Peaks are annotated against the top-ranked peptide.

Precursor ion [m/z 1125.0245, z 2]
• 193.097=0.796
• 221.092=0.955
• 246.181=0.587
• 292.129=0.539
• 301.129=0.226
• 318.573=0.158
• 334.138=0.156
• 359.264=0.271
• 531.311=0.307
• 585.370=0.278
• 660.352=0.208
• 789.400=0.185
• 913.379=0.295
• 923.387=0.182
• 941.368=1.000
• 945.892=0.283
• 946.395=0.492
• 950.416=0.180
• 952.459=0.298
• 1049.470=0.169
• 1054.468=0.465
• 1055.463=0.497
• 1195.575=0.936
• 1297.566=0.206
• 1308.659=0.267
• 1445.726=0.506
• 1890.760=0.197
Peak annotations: b8 941.368, b2 221.092, y10 1195.575, a2 193.097, y2 246.181, b3 292.129, y12 1445.726, b9 13C 1055.463, b16++ 13C 946.395, b9 1054.468, y5 531.311, y8 952.459, a8 913.379, b16++ 945.892, y3 359.264, y11 1308.659, int(YH) 301.129, y6 660.352, b11 1297.566, b16 1890.760, y7 789.400, y9-H2O 1049.470
Possible peptides: {"GYASFDYHIKDYEEGDLVK": 0.99}
PTMs: none
Molecular formula: C103H145N23O34
Monoisotopic mass: 2248.0324 Da
Matched intensity: 91%
Cleavages seen: 11 of 18
Order not shown by the fragments: G1-Y2, S4-Y7, K10-D11, G15-D16, V18-K19

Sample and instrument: Taxon: Hyphomicrobium sp. MC8b. For digestion, trypsin was used. Measured on Q Exactive HF.